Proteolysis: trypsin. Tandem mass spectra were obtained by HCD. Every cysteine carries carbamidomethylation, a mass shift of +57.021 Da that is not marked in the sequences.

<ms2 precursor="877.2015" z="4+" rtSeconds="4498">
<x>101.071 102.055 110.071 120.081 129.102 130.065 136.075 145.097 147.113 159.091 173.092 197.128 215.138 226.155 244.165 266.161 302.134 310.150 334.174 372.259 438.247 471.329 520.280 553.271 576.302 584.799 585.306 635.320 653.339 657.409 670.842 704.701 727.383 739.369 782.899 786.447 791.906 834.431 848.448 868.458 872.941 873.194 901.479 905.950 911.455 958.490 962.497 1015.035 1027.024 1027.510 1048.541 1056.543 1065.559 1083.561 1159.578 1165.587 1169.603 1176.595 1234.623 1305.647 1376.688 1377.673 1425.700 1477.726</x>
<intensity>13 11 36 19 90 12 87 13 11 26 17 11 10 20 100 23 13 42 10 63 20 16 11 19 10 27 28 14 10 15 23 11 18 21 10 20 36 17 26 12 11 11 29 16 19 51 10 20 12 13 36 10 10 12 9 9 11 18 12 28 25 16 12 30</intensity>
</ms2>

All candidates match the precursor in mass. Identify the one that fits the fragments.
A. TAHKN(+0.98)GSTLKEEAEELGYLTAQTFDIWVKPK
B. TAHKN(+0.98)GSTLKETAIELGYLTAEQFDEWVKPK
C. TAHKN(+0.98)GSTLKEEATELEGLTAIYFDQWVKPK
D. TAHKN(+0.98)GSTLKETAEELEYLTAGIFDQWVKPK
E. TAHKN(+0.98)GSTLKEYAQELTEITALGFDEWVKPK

B

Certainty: confident
Interpreted peaks: y1 = 147.113; y2 = 244.165; y3 = 372.259; y4 = 471.329; y5 = 657.409; y6 = 786.447; y7 = 901.479; y8 = 1048.541; y9 = 1176.595; y10 = 1305.647; y11 = 1376.688; y12 = 1477.726; y12²⁺ = 739.369; y14³⁺ = 585.306; y15²⁺ = 905.950; y16²⁺ = 962.497; y17²⁺ = 1027.024; y18²⁺ = 1083.561; y20²⁺ = 1169.603; b2 = 173.092; b3 = 310.150; b4 = 438.247; b5 = 553.271; b9 = 911.455; b10²⁺ = 520.280; b11²⁺ = 584.799; b12²⁺ = 635.320; b13²⁺ = 670.842; b14²⁺ = 727.383; b15²⁺ = 791.906; b16²⁺ = 848.448; b18²⁺ = 958.490; b19²⁺ = 1015.035; b20²⁺ = 1065.559; b22²⁺ = 1165.587; y1-H2O = 129.102; y2-H2O = 226.155; y9-NH3 = 1159.578; b15-H2O²⁺ = 782.899; b17-NH3²⁺ = 868.458; b20-H2O²⁺ = 1056.543; a2 = 145.097; precursor-NH3⁴⁺ = 872.941; TL-H2O internal = 197.128; TL internal = 215.138; HK internal = 266.161; ETA internal = 302.134; LGY internal = 334.174; Imm-Q = 101.071; Imm-E = 102.055; Imm-H = 110.071; Imm-F = 120.081; Imm-Y = 136.075; Imm-W = 159.091; precursor-NH3⁴⁺+i = 873.194